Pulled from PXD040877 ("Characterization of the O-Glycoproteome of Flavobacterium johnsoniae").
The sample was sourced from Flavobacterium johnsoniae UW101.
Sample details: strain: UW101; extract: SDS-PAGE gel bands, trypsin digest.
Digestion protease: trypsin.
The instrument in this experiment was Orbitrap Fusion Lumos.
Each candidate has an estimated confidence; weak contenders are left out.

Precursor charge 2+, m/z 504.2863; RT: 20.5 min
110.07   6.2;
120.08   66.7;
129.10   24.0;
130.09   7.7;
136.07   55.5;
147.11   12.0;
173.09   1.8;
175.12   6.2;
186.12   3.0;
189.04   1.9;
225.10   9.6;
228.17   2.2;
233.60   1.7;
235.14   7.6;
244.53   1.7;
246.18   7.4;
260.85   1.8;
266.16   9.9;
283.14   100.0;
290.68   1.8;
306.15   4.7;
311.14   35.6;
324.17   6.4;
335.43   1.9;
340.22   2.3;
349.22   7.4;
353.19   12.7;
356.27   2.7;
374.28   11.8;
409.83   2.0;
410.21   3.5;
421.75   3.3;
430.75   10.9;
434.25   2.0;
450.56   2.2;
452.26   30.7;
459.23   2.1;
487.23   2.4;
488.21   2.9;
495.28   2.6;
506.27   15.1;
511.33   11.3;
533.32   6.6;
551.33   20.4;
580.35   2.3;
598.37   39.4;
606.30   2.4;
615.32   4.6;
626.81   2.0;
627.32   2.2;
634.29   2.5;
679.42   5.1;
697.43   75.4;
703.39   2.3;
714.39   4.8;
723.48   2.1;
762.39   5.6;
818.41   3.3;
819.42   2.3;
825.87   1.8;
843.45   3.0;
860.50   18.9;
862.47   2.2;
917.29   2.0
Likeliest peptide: FYVSHKVK
Estimated confidence: almost certain
Modified residues: none
Molecular formula: C49H74N12O11
Calculated monoisotopic mass: 1006.5600 Da
Error: -1.9 ppm
Observed mass: 1006.558 Da
Order taken from the database: none
Annotated peaks: 110.07 immonium H, 120.08 immonium F, 129.10 y1-H2O, 130.09 y1-NH3, 136.07 immonium Y, 147.11 y1, 225.10 internal SH, 228.17 y2-H2O, 246.18 y2, 266.16 internal HK, 283.14 a2, 290.68 y5-H2O²⁺, 306.15 internal VSH-H2O, 311.14 b2, 324.17 internal VSH, 340.22 y6-H2O²⁺, 349.22 y6²⁺, 353.19 internal SHK, 356.27 y3-H2O, 374.28 y3, 410.21 b3, 421.75 y7-H2O²⁺, 430.75 y7²⁺, 452.26 internal VSHK, 487.23 internal YVSH, 495.28 precursor-H2O²⁺, 511.33 y4, 580.35 y5-H2O, 598.37 y5, 606.30 a5, 634.29 b5, 679.42 y6-H2O, 697.43 y6, 762.39 b6, 843.45 b7-H2O, 860.50 y7